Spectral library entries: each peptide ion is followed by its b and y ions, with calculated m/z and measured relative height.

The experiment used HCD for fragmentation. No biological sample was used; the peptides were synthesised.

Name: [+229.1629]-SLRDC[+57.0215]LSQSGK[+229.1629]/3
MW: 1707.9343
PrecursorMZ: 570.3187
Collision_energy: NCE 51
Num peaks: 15
293.697 27 b3++
317.202 100 b1
351.211 54 b4++
376.276 67 y1
430.286 79 b2
431.226 12 b5++
433.297 77 y2
520.329 79 y3
586.387 13 b3
595.313 8 b8++
648.388 12 y4
701.414 31 b4
735.420 37 y5
861.445 13 b5
1061.561 10 b7

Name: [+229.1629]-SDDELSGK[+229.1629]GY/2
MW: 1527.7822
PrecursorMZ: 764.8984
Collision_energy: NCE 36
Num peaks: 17
182.081 4 y1
317.202 11 b1
432.229 44 b2
547.256 100 b3
596.361 11 y3
645.851 19 b8++
653.382 30 y4
674.361 11 b9++
676.299 52 b4
740.414 37 y5
789.383 30 b5
853.498 22 y6
876.415 19 b6
933.436 11 b7
982.541 30 y7
1097.568 19 y8
1212.595 11 y9

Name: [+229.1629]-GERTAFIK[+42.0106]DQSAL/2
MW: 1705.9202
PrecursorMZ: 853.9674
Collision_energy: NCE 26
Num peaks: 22
132.102 1 y1
203.139 2 y2
290.171 2 y3
416.234 4 b2
418.230 4 y4
502.790 3 b7++
533.257 1 y5
572.335 1 b3
587.843 11 b8++
645.356 100 b9++
646.354 21 y11++
673.383 1 b4
703.362 4 y6
709.385 30 b10++
752.901 41 b11++
788.420 51 b12++
816.446 1 y7
891.489 3 b6
1004.573 9 b7
1174.678 4 b8
1289.705 4 b9
1417.764 2 b10

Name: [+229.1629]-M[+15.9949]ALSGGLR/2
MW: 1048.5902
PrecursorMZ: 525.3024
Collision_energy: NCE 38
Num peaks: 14
175.119 100 y1
288.203 2 y2
345.224 3 y3
377.206 10 b1
402.246 13 y4
448.243 8 b2
489.278 17 y5
561.327 6 b3
602.362 16 y6
648.359 4 b4
673.399 47 y7
705.380 2 b5
762.402 17 b6
875.486 4 b7

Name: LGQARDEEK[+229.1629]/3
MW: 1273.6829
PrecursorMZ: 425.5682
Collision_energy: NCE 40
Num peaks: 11
171.113 17 b2
299.171 2 b3
321.172 2 b6++
376.276 70 y1
453.248 6 y5++
488.767 26 y6++
505.318 37 y2
552.796 17 y7++
581.307 100 y8++
634.361 26 y3
749.388 42 y4